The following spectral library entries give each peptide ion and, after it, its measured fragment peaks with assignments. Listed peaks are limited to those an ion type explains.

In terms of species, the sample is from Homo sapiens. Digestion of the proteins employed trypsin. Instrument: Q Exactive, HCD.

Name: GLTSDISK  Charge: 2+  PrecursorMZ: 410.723
[129.102,12] y1-H2O
[130.086,5] y1-NH3
[143.117,100] a2
[147.112,10] y1
[161.091,2] int(TS-CO)
[171.076,1] int(TS-H2O)
[171.112,22] b2
[189.086,2] int(TS)
[201.123,3] int(IS)
[215.138,1] int(LT)
[216.133,5] y2-H2O
[234.144,26] y2
[272.159,3] b3
[286.103,5] int(TSD-H2O)
[304.112,16] int(TSD)
[316.149,2] int(SDI)
[316.664,3] y6-H2O^2
[325.670,2] y6^2
[347.228,11] y3
[373.207,4] y7-H2O^2
[401.717,16] parent-H2O^2
[417.195,3] int(LTSD)
[456.208,4] b5-H2O
[462.254,9] y4
[531.274,1] y5-H2O
[549.285,18] y5
[569.287,2] b6-H2O
[632.321,4] y6-H2O
[650.333,56] y6
Match confidence: 0.99

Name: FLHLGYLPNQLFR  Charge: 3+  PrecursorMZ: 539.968
[101.071,8] imm(Q)
[110.071,35] imm(H)
[120.081,100] imm(F)
[136.075,46] imm(Y)
[143.117,22] int(LG-CO)
[171.112,17] int(LG)
[175.119,33] y1
[212.102,19] int(PN)
[251.149,11] int(LH)
[322.187,20] y2
[340.160,9] int(PNQ)
[379.200,11] y6-NH3^2
[387.715,35] y6^2
[398.218,17] b3
[435.270,19] y3
[511.303,8] b4
[546.300,6] y4-NH3
[563.329,21] y4
[568.322,14] b5
[660.348,9] y5-NH3
[677.371,31] y5
[703.392,18] a6
[731.384,44] b6
[757.399,17] y6-NH3
[774.423,61] y6
[844.470,20] b7
Match confidence: 0.99

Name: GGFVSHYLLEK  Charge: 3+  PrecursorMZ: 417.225
[102.055,9] imm(E)
[110.071,22] imm(H)
[115.050,9] b2
[120.080,100] imm(F)
[129.102,24] y1-H2O
[130.086,14] y1-NH3
[136.075,25] imm(Y)
[147.112,20] y1
[159.113,4] int(VS-CO)
[177.101,15] int(GF-CO)
[187.108,4] int(VS)
[205.097,4] int(GF)
[219.148,13] int(FV-CO)
[225.097,12] int(SH)
[227.175,3] int(LL)
[247.144,3] int(FV)
[258.143,6] y2-H2O
[262.118,3] b3
[276.154,6] y2
[388.161,4] int(SHY)
[389.240,4] y3
[401.725,18] y6^2
[445.241,29] y7^2
[494.774,15] y8^2
[501.244,4] int(SHYL)
[502.322,5] y4
[665.387,10] y5
[802.443,5] y6
[889.469,6] y7
Match confidence: 0.99

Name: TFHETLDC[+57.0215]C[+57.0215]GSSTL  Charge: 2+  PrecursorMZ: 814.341
[110.071,45] imm(H)
[120.081,16] imm(F)
[132.101,23] y1
[133.043,58] imm(C(cam))
[215.138,38] y2-H2O
[221.128,14] a2
[233.149,100] y2
[302.169,16] y3-H2O
[305.089,16] int(C[+57.0215]GS)
[320.180,15] y3
[386.181,29] b3
[422.694,13] b7^2
[515.224,34] b4
[602.227,14] b10-H2O^2
[616.276,27] b5
[645.740,24] b11-H2O^2
[654.745,15] b11^2
[711.338,22] b6-H2O
[729.354,37] b6
[844.383,57] b7
[1004.411,35] b8
[1221.472,32] b10
[1290.495,29] b11-H2O
Match confidence: 0.99